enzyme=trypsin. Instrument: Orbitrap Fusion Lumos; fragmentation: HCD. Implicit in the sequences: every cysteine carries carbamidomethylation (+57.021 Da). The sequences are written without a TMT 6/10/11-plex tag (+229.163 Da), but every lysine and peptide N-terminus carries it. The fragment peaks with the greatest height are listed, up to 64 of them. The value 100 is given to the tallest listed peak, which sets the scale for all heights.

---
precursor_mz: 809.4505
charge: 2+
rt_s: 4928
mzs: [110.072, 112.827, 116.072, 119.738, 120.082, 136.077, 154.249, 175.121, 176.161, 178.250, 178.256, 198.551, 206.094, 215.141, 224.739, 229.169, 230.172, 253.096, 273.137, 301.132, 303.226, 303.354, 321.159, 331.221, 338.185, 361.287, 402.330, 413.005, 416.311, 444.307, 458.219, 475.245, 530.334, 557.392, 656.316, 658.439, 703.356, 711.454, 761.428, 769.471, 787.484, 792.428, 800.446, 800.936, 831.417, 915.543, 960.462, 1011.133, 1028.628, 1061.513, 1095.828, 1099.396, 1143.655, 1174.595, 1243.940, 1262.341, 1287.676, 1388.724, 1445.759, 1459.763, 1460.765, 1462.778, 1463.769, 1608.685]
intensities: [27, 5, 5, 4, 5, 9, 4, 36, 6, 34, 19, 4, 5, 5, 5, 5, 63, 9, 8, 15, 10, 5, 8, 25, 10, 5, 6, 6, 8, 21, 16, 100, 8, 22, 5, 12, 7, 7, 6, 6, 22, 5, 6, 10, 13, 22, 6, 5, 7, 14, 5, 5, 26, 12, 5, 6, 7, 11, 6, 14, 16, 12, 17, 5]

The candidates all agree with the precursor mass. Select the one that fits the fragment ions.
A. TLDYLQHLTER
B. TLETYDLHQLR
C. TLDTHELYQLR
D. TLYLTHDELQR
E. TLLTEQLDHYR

Answer: E

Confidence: high
What each peak is: 110.072 -> H immonium, 136.077 -> Y immonium, 175.121 -> y1, 215.141 -> internal-LT, 230.172 -> tag ion, 253.096 -> internal-DH, 273.137 -> internal-HY-CO, 301.132 -> internal-HY, 303.226 -> a1, 321.159 -> y2-NH3, 331.221 -> b1, 338.185 -> y2, 416.311 -> a2, 444.307 -> b2, 458.219 -> y3-NH3, 475.245 -> y3, 557.392 -> b3, 658.439 -> b4, 703.356 -> y5, 769.471 -> b5-H2O, 787.484 -> b5, 800.446 -> parent-H2O 2+, 800.936 -> parent-NH3 2+, 831.417 -> y6, 915.543 -> b6, 960.462 -> y7, 1028.628 -> b7, 1061.513 -> y8, 1143.655 -> b8, 1174.595 -> y9, 1287.676 -> y10